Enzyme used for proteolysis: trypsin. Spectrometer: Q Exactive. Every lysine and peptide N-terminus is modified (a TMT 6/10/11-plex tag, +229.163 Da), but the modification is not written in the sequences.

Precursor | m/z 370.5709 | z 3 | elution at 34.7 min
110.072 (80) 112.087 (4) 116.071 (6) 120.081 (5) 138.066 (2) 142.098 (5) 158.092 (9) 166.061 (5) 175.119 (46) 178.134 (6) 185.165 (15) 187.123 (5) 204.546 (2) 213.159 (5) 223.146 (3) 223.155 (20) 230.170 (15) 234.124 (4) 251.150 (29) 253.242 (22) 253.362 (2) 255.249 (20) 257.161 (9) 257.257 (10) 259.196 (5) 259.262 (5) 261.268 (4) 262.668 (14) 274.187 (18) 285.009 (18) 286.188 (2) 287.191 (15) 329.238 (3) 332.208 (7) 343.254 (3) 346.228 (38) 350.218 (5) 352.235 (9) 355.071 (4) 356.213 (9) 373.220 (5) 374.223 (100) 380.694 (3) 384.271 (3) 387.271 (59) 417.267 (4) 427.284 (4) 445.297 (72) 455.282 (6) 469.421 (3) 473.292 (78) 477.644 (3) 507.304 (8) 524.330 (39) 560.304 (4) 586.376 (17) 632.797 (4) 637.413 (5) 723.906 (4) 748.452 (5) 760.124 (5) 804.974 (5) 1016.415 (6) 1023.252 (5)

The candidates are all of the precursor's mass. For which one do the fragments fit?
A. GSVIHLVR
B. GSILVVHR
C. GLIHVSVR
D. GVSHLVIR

The answer is A.

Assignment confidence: very high, 99%
Labelled peaks: 110.07 = imm H; 112.09 = imm R-NH3; 158.09 = y1-NH3; 175.12 = y1; 185.17 = internal VI-CO; 213.16 = internal VI; 223.16 = internal IH-CO; 230.17 = intact tag; 251.15 = internal IH; 257.16 = y2-NH3; 259.20 = a1; 262.67 = y4²⁺; 274.19 = y2; 287.19 = b1; 346.23 = a2; 350.22 = internal VIH; 356.21 = b2-H2O; 374.22 = b2; 387.27 = y3; 445.30 = a3; 455.28 = b3-H2O; 473.29 = b3; 507.30 = y4-NH3; 524.33 = y4; 586.38 = b4; 637.41 = y5